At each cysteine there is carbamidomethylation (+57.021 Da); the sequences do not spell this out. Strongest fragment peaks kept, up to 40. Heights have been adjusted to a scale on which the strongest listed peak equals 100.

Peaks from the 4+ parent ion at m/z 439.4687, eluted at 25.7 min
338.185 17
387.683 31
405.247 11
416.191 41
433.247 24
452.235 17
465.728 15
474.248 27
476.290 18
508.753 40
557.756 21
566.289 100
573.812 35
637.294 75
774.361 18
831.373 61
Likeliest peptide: AKLYFDSVGHYSRPD
Estimated confidence: 90%
Formula: C80H115N21O24 | Precursor error: +1.9 ppm | Intensity explained: 51% | Precursor neutral mass: 1753.846 Da | Cleavage: one end was not made by the enzyme | Residues whose order the peaks leave open: A1-Y4, F5-S7, Y11-D15
Peaks accounted for: [(637.294, "y5"), (831.373, "y7"), (416.191, "y7++"), (387.683, "y6++"), (557.756, "y10-H2O++"), (476.290, "b4"), (774.361, "y6"), (465.728, "y8++")]

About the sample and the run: Source organism: Arabidopsis thaliana. Sample conditions: material: rosette leaf, StrepTactin affinity eluate. For digestion, trypsin was used. Which instrument? Q Exactive.